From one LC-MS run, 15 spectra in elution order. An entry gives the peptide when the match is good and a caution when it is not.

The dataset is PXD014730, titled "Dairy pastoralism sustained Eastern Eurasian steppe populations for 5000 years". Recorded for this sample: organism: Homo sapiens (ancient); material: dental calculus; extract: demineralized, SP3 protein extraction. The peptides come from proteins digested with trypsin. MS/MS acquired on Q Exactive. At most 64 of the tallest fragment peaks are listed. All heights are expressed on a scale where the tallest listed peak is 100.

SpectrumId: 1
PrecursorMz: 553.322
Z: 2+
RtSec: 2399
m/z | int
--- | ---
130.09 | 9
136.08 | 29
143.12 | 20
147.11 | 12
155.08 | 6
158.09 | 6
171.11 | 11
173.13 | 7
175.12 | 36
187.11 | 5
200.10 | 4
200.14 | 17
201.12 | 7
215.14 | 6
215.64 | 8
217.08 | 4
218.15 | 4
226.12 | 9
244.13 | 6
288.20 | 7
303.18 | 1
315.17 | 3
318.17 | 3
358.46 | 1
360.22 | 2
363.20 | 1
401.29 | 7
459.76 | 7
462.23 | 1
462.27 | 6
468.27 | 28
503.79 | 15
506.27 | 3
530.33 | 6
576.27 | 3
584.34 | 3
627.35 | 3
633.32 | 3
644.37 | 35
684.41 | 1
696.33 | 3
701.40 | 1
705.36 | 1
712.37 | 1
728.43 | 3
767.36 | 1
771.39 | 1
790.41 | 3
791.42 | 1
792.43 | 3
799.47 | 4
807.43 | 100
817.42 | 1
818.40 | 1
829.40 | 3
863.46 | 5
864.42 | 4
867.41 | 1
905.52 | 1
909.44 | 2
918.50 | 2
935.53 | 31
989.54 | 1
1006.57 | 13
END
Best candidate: VAKYNQ[Deamidated]LLR
Chance of being right: 0.98
Modifications: deamidation on Q6
Molecular formula: C50H84N14O14
Share of listed intensity explained: 72%
Order not fixed by the main ion series: none
Fragment ions:
136.08: imm(Y)
143.12: a(2)
158.09: y(1)-17
171.11: b(2)
175.12: y(1)
200.14: int. AK
288.20: y(2)
363.20: int. AKY
401.29: y(3)
459.76: y(7)-17(2+)
462.27: b(4)
468.27: y(7)(2+)
503.79: y(8)(2+)
530.33: y(4)
627.35: y(5)-17
644.37: y(5)
705.36: b(6)
790.41: y(6)-17
807.43: y(6)
918.50: y(7)-17
935.53: y(7)
989.54: y(8)-17
1006.57: y(8)

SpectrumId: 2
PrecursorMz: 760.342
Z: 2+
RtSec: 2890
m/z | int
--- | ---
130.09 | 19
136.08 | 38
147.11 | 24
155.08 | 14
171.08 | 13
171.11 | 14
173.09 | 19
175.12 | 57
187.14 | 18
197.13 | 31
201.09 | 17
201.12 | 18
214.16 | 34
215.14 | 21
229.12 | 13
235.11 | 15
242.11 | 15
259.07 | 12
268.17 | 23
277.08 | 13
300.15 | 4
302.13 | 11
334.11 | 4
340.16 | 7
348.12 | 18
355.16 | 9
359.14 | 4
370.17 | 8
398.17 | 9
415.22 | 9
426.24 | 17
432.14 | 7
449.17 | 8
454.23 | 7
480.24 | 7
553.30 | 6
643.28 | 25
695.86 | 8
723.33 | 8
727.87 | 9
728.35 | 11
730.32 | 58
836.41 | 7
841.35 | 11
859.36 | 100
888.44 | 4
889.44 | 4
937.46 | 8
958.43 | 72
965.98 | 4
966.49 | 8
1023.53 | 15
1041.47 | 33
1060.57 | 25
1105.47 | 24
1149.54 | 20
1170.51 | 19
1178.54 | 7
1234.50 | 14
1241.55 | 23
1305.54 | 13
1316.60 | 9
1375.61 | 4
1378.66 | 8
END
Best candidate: LTSEMVESGM[Dioxidation]FTR
Chance of being right: 0.85
Modifications: dioxidation on M10
Molecular formula: C62H102N16O24S2
Share of listed intensity explained: 39%
Order not fixed by the main ion series: L1-T2, S3-M5, G9-T12
Fragment ions:
175.12: y(1)
187.14: a(2)
197.13: b(2)-18
215.14: b(2)
348.12: int. SEM
449.17: int. TSEM
643.28: y(5)
730.32: y(6)
841.35: y(7)-18
859.36: y(7)
958.43: y(8)
1305.54: y(11)

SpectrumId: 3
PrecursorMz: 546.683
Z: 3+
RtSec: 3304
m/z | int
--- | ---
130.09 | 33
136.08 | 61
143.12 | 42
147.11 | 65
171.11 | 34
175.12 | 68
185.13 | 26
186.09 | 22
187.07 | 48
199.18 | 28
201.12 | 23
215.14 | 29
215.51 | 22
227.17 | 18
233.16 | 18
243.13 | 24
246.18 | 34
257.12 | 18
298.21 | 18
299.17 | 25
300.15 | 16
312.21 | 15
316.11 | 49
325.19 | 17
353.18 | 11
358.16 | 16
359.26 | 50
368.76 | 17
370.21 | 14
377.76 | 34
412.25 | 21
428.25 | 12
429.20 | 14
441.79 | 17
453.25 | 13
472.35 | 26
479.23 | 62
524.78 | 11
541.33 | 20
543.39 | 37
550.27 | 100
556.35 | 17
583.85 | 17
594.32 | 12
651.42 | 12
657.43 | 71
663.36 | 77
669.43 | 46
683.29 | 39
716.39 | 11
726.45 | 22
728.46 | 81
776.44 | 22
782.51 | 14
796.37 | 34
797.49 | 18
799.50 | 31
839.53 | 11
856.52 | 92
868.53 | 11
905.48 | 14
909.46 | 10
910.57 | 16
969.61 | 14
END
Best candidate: DIAKLLPSASGLLVLK
Chance of being right: 0.50
Fragment ions:
130.09: y(1)-17
147.11: y(1)
201.12: a(2)
300.15: b(3)
359.26: y(3)
428.25: b(4)
472.35: y(4)
541.33: b(5)
583.85: b(12)(2+)
782.51: y(8)-18

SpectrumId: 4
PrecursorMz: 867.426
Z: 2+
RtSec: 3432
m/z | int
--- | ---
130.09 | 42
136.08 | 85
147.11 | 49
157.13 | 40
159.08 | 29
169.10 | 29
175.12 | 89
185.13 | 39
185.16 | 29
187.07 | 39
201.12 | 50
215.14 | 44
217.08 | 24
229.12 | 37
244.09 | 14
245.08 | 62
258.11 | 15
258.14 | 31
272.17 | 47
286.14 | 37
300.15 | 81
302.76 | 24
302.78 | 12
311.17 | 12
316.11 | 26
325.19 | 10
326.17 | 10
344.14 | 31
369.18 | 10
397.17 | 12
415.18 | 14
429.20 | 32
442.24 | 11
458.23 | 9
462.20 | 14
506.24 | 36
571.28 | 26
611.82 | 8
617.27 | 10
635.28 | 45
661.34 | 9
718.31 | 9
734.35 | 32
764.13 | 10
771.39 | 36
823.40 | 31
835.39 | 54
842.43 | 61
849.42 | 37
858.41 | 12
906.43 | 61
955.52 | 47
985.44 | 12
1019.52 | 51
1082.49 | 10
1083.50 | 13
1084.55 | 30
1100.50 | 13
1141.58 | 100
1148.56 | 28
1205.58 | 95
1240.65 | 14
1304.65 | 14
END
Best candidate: LADEVGELATVESM[Oxidation]PR selected as M+1
Chance of being right: 0.98
Modifications: oxidation on M14
Molecular formula: C72H121N19O28S
Share of listed intensity explained: 56%
Order not fixed by the main ion series: L1-A2, S13-M14
Fragment ions:
157.13: a(2)
175.12: y(1)
185.13: b(2)
272.17: y(2)
286.14: int. EVG
300.15: b(3)
316.11: int. ADE
344.14: int. DEV
415.18: int. ADEV
429.20: b(4)
442.24: y(4)-64
506.24: y(4)
571.28: y(5)-64
617.27: y(5)-18
635.28: y(5)
734.35: y(6)
835.39: y(7)
842.43: y(8)-64
858.41: precursor-17(2+)
906.43: y(8)
955.52: y(9)-64
1019.52: y(9)
1141.58: y(11)-64
1148.56: y(10)
1205.58: y(11)
1240.65: y(12)-64
1304.65: y(12)

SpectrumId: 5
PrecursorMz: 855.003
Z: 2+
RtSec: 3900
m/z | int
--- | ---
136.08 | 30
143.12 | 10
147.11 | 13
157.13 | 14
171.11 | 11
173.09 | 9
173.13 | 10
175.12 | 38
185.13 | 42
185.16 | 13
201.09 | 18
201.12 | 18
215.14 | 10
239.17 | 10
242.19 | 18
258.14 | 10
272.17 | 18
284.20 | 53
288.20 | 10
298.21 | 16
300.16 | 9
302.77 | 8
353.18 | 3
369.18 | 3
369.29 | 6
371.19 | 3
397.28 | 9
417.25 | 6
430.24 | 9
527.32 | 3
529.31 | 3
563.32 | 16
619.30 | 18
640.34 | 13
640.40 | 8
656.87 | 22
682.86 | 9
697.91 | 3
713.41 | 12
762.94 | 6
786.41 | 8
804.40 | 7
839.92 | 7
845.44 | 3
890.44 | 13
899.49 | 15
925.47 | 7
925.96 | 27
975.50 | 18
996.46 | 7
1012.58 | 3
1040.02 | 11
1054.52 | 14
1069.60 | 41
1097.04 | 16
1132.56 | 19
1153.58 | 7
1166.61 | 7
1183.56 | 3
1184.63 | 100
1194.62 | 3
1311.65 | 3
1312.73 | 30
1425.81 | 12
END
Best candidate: IAVLKDGLLQ[Deamidated]QVGTPR
Chance of being right: 0.80
Also possible: IAVLKDGLLQQ[Deamidated]VGTPR (confidence 0.15)
Fragment ions (top candidate):
143.12: int. AV-28
157.13: a(2)
171.11: int. AV
175.12: y(1)
185.13: b(2)
242.19: int. LK
258.14: int. VGT
272.17: y(2)
284.20: b(3)
369.29: a(4)
371.19: int. LQ[Deamidated]Q
397.28: b(4)
430.24: y(4)
529.31: y(5)
640.34: y(6)-17
640.40: b(6)
656.87: y(12)(2+)
713.41: y(13)(2+)
762.94: y(14)(2+)
786.41: y(7)
899.49: y(8)
1012.58: y(9)
1069.60: y(10)
1166.61: y(11)-18
1184.63: y(11)
1312.73: y(12)
1425.81: y(13)

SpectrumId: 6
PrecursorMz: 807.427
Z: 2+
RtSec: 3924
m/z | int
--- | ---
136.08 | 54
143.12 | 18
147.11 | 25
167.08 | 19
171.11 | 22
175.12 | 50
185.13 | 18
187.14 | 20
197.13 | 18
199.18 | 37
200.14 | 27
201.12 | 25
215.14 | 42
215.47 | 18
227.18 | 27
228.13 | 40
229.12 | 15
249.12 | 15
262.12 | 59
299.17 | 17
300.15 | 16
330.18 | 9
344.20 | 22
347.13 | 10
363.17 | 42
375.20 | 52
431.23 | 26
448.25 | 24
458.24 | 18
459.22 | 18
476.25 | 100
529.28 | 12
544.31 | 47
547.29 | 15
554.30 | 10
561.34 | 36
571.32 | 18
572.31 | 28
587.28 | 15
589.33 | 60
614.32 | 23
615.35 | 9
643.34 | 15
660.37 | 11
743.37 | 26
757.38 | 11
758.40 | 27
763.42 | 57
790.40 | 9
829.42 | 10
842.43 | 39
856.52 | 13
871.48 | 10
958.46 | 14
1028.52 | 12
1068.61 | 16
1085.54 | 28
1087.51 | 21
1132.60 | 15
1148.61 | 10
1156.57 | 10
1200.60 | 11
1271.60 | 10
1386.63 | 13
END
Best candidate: VAELLEEAGLPDAER selected as M+2
Chance of being right: 0.40
Also possible: EVTNGLGAGSRPEVAR selected as M+1 (confidence 0.20)
Fragment ions (top candidate):
143.12: a(2)
171.11: b(2)
175.12: y(1)
300.15: b(3)
375.20: y(3)
587.28: y(5)
757.38: y(7)

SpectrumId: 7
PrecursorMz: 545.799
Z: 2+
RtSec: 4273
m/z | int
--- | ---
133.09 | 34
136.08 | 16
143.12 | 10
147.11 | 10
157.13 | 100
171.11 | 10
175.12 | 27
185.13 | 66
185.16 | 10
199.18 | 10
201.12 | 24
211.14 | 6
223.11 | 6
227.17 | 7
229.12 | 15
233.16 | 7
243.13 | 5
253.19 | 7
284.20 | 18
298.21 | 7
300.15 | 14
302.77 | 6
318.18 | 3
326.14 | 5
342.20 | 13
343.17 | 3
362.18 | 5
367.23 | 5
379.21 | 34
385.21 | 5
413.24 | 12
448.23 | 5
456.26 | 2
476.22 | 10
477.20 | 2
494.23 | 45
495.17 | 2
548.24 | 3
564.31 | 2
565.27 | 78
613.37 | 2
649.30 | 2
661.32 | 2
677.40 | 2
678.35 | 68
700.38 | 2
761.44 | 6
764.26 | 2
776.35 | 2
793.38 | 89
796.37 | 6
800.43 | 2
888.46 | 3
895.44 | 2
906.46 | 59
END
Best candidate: ALLDLADRFG
Chance of being right: 0.99
Modifications: none
Molecular formula: C49H79N13O15
Share of listed intensity explained: 76%
Order not fixed by the main ion series: A1-L2, F9-G10
Fragment ions:
157.13: a(2)
185.13: b(2)
199.18: int. LL-28
201.12: int. LD-28
223.11: y(2)
227.17: int. LL
229.12: int. LD
298.21: b(3)
300.15: int. DLA
342.20: int. LLD
343.17: int. ADR
362.18: y(3)-17
379.21: y(3)
413.24: b(4)
456.26: int. LADR
476.22: y(4)-18
477.20: y(4)-17
494.23: y(4)
548.24: y(5)-17
565.27: y(5)
661.32: y(6)-17
678.35: y(6)
776.35: y(7)-17
793.38: y(7)
888.46: y(8)-18
906.46: y(8)

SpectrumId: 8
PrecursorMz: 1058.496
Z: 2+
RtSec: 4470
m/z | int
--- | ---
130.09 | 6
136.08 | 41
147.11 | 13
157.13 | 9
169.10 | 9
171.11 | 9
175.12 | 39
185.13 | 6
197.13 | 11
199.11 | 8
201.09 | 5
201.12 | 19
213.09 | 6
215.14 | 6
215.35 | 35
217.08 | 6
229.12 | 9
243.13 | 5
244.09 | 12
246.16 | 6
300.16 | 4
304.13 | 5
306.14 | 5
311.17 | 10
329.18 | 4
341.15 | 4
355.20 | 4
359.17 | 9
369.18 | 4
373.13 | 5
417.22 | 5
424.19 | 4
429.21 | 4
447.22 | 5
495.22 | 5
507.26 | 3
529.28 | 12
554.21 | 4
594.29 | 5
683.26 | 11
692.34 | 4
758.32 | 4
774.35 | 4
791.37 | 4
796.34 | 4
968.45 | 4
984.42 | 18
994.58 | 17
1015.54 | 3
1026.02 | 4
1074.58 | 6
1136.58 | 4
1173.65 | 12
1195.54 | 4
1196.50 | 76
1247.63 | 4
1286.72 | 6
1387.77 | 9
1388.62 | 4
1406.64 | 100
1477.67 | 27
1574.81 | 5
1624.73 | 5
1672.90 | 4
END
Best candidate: LGYSAFAPLPDSTLEDM[Dioxidation]EK
Chance of being right: 0.85
Modifications: dioxidation on M17
Molecular formula: C93H142N20O34S
Share of listed intensity explained: 52%
Order not fixed by the main ion series: L1-G2, Y3-A5, P8-L9, P10-D11, S12-T13, D16-E18
Fragment ions:
130.09: y(1)-17
136.08: imm(Y)
147.11: y(1)
169.10: int. AP
171.11: b(2)
197.13: int. TL-18
213.09: int. PD
215.14: int. TL
243.13: int. LE
306.14: int. SAF
554.21: y(4)
683.26: y(5)
692.34: b(7)-18
796.34: y(6)
984.42: y(8)
1196.50: y(10)
1388.62: y(12)-18
1406.64: y(12)
1477.67: y(13)
1624.73: y(14)

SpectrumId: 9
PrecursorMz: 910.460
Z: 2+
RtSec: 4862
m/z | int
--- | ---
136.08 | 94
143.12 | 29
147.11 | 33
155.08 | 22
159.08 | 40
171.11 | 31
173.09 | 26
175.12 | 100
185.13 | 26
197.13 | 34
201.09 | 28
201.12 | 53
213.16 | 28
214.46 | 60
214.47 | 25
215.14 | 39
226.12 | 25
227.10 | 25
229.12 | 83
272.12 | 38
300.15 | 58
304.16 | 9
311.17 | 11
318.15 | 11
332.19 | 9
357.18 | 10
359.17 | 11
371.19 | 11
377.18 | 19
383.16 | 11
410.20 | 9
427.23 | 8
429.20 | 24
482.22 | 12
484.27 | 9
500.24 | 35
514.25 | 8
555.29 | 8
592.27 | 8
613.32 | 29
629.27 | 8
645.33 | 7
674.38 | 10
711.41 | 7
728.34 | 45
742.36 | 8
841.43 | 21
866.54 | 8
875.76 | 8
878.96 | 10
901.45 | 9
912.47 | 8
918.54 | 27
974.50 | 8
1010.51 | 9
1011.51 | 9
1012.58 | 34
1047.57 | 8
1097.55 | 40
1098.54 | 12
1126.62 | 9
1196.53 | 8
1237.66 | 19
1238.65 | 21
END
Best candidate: VEAEALDIAQGIQFTSAG
Chance of being right: 0.99
Modifications: none
Molecular formula: C79H126N20O29
Share of listed intensity explained: 33%
Order not fixed by the main ion series: V1-E2, Q10-G11, I12-Q13, F14-G18
Fragment ions:
201.12: a(2)
229.12: b(2)
272.12: int. AEA
300.15: b(3)
359.17: int. QFT-18
377.18: int. QFT
427.23: int. QGIQ
429.20: b(4)
482.22: y(5)
500.24: b(5)
592.27: y(6)-18
613.32: b(6)
728.34: b(7)
841.43: b(8)
901.45: precursor-18(2+)
912.47: b(9)
1097.55: b(11)

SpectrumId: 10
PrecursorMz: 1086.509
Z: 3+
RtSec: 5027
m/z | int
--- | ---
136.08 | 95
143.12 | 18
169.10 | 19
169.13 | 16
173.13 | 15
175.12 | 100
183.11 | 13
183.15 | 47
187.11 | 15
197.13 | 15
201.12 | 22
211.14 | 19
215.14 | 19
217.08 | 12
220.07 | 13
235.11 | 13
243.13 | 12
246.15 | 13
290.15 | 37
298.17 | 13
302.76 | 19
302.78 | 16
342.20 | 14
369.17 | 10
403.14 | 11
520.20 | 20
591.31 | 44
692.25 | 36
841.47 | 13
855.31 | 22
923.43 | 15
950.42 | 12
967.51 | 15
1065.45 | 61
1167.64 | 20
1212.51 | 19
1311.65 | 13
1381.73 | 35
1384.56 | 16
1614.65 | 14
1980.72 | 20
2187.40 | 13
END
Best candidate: VTPVRDETGLVVDYVTEGDFPIYGN[Deamidated]DDDR
Chance of being right: 0.90
Modifications: deamidation on N25
Molecular formula: C142H213N35O53
Share of listed intensity explained: 66%
Order not fixed by the main ion series: V1-T2, V4-V11, V12-D13, Y14-V15, T16-E17, G18-D19, P21-I22, G24-N25
Fragment ions:
136.08: imm(Y)
169.13: int. PV-28
173.13: a(2)
175.12: y(1)
183.11: b(2)-18
183.15: int. PI-28
197.13: int. PV
201.12: b(2)
211.14: int. PI
290.15: y(2)
298.17: b(3)
403.14: int. DETG
520.20: y(4)
692.25: y(6)
855.31: y(7)
1065.45: y(9)
1167.64: b(11)
1212.51: y(10)
1381.73: b(13)
1384.56: y(12)
1614.65: y(14)

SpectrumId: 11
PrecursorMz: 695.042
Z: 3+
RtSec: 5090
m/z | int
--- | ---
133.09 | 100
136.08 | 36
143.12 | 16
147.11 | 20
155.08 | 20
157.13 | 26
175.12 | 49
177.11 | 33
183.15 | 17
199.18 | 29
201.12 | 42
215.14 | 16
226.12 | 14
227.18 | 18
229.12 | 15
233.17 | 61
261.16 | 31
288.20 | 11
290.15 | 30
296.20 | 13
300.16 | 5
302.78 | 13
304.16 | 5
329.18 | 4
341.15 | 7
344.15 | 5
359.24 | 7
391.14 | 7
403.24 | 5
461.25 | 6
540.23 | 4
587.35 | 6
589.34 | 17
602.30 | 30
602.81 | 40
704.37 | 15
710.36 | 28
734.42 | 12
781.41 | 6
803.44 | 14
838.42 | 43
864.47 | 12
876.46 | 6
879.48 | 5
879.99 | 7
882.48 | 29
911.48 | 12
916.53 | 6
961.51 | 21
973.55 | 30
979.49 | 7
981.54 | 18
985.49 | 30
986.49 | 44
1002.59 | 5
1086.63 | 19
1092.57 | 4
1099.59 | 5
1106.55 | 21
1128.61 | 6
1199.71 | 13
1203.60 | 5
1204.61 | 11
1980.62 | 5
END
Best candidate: FLAEQFM[Oxidation]LLGIVDKQTGR selected as M+1
Chance of being right: 0.99
Modifications: oxidation on M7
Molecular formula: C94H152N24O27S
Share of listed intensity explained: 24%
Order not fixed by the main ion series: F1-L2, A3-M7, Q15-G17
Fragment ions:
175.12: y(1)
233.17: a(2)
261.16: b(2)
461.25: y(4)
589.34: y(5)
704.37: y(6)
803.44: y(7)
879.48: y(16)-64(2+)
879.99: y(16)-64(2+) M+1
911.48: y(16)(2+)
916.53: y(8)
973.55: y(9)
1086.63: y(10)
1199.71: y(11)

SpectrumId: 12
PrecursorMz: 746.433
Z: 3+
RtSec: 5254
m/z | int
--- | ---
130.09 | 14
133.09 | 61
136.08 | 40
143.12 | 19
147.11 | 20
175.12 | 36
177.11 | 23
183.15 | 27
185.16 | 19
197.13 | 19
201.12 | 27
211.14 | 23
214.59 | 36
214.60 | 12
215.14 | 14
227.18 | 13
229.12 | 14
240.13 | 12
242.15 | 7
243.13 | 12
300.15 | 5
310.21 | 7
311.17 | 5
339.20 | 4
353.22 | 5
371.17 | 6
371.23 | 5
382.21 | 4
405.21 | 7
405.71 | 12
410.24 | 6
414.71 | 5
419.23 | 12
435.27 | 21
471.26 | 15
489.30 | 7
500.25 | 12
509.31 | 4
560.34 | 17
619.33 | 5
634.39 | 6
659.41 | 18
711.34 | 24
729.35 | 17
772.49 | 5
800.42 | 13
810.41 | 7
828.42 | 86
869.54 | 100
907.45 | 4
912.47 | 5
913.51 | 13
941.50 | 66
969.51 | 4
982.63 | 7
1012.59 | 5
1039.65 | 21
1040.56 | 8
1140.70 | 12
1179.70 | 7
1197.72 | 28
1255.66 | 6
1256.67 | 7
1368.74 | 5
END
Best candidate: not identified

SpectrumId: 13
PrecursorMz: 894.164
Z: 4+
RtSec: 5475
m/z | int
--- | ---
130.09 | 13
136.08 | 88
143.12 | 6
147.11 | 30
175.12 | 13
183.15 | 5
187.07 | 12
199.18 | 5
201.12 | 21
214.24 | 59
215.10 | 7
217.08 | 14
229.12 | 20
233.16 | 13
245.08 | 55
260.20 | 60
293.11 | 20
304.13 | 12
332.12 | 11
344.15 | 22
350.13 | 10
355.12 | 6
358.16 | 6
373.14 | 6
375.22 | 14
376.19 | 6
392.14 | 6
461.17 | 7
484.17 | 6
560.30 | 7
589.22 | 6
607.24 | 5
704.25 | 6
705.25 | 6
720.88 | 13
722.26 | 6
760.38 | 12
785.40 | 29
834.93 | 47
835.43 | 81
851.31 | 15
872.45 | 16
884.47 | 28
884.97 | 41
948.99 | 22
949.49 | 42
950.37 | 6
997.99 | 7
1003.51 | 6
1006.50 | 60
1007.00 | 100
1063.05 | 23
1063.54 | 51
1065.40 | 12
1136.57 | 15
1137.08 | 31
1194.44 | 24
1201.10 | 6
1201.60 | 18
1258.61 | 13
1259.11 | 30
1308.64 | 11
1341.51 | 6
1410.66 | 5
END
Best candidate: EGYEQDEVDEFLDEVVEAM[Oxidation]RQLEAENVELK selected as M+2
Chance of being right: 0.80
Also possible: EGYEQDEVDEFLDEVVEAM[Oxidation]RQLEAEN[Deamidated]VELK selected as M+1 (confidence 0.05)
Fragment ions (top candidate):
130.09: y(1)-17
136.08: imm(Y)
147.11: y(1)
187.07: b(2)
260.20: y(2)
332.12: b(3)-18
344.15: int. DEV
350.13: b(3)
355.12: int. EQD-18
358.16: int. LDE
373.14: int. EQD
376.19: int. FLD
392.14: int. DEF
461.17: b(4)-18
589.22: b(5)-18
607.24: b(5)
704.25: b(6)-18
705.25: b(6)-18 M+1
722.26: b(6)
785.40: y(7)-17
851.31: b(7)
950.37: b(8)
1065.40: b(9)
1194.44: b(10)
1341.51: b(11)

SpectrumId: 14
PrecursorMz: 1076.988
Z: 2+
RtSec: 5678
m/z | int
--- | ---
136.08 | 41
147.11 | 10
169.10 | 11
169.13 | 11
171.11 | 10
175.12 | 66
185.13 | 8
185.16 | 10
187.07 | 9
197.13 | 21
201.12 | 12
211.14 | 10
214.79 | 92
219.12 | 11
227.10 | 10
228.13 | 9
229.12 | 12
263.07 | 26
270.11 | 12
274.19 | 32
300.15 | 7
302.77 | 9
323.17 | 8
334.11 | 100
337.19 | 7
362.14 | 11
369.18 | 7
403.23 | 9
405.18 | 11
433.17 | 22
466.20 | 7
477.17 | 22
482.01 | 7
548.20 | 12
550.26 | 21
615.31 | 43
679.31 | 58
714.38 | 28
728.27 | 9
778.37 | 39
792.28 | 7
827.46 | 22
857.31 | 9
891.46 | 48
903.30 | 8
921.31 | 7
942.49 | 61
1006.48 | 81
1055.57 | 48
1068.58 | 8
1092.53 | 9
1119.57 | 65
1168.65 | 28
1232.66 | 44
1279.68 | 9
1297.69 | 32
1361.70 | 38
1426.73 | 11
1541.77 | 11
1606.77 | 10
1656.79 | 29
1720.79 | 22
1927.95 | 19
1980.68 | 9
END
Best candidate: ADMVEDEELLDLVEM[Oxidation]EVR selected as M+2
Chance of being right: 0.90
Modifications: oxidation on M15
Molecular formula: C89H147N21O36S2
Share of listed intensity explained: 53%
Order not fixed by the main ion series: A1-D2, M3-E7
Fragment ions:
175.12: y(1)
187.07: b(2)
274.19: y(2)
403.23: y(3)
550.26: y(4)
615.31: y(5)-64
679.31: y(5)
714.38: y(6)-64
778.37: y(6)
827.46: y(7)-64
891.46: y(7)
942.49: y(8)-64
1006.48: y(8)
1055.57: y(9)-64
1119.57: y(9)
1168.65: y(10)-64
1232.66: y(10)
1297.69: y(11)-64
1361.70: y(11)
1426.73: y(12)-64
1541.77: y(13)-64

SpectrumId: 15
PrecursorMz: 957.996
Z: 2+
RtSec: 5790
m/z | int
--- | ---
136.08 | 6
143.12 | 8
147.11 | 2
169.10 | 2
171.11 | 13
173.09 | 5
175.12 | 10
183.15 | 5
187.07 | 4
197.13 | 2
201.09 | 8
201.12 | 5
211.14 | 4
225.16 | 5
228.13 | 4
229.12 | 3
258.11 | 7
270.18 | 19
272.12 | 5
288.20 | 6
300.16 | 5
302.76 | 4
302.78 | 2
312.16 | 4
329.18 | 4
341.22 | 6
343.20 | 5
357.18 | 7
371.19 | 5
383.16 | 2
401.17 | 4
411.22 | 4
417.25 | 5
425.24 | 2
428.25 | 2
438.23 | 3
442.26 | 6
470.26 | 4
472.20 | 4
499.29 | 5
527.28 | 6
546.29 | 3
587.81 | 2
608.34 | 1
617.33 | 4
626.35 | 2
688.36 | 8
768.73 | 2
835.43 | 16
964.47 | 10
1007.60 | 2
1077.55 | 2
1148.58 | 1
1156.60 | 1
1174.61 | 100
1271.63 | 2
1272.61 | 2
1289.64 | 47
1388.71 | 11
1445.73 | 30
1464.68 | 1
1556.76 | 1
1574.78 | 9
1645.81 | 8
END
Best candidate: GLVAEGVN[Deamidated]PLEFAAEQ[Deamidated]LR
Chance of being right: 0.99
Modifications: deamidation on N8 and deamidation on Q16
Molecular formula: C85H135N21O29
Share of listed intensity explained: 85%
Order not fixed by the main ion series: G1-L2
Fragment ions:
143.12: a(2)
171.11: b(2)
173.09: int. AE-28
175.12: y(1)
183.15: int. PL-28
187.07: int. EG
201.09: int. AE
211.14: int. PL
258.11: int. AEG
270.18: b(3)
272.12: int. GVN[Deamidated]
288.20: y(2)
300.16: int. VAE
312.16: int. VN[Deamidated]P
341.22: b(4)
357.18: int. VAEG
401.17: int. EGVN[Deamidated]
417.25: y(3)
425.24: int. VN[Deamidated]PL
442.26: a(5)
470.26: b(5)
499.29: a(6)
527.28: b(6)
546.29: y(4)
587.81: y(10)(2+)
608.34: b(7)-18
617.33: y(5)
626.35: b(7)
688.36: y(6)
835.43: y(7)
964.47: y(8)
1077.55: y(9)
1156.60: y(10)-18
1174.61: y(10)
1271.63: y(11)-18
1272.61: y(11)-17
1289.64: y(11)
1388.71: y(12)
1445.73: y(13)
1556.76: y(14)-18
1574.78: y(14)
1645.81: y(15)